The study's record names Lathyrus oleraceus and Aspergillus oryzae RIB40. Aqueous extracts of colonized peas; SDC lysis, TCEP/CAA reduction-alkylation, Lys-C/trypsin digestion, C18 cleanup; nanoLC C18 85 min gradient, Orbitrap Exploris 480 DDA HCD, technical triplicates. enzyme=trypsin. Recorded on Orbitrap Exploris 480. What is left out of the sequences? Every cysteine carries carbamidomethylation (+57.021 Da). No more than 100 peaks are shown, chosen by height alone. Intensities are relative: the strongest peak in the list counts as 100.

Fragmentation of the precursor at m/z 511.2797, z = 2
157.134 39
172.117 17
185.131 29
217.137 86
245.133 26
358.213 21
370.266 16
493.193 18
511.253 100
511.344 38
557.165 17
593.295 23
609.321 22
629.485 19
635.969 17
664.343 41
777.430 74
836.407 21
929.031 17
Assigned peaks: LA-CO internal (157.134), LA internal (185.131), a2 (217.137), b2 (245.133), b3 (358.213), y5 (593.295), y6 (664.343), y7 (777.430)
ID: MLLAGVFDR
Probability: 70%
Neutral mass: 1020.545 Da